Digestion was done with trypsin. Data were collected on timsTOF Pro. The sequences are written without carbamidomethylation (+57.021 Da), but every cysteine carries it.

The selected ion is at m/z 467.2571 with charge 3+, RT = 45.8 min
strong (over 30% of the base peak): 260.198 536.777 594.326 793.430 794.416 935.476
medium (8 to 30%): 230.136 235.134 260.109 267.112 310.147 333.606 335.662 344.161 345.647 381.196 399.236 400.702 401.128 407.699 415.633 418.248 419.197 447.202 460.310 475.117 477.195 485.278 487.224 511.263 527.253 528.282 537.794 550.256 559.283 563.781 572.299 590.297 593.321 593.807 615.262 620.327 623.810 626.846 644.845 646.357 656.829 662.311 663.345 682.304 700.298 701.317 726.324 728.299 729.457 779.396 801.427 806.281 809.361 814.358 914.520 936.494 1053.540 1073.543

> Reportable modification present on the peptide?
No modifications to list.

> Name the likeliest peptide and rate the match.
{"LTLHESCVLSLK": 0.99}

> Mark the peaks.
536.78 y9^2+, 935.48 y8, 260.20 y2, 594.33 b5, 593.32 y10^2+, 460.31 y4, 663.35 b6-H2O, 1053.54 b9

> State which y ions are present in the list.
y2, y4, y8, y9 and y10.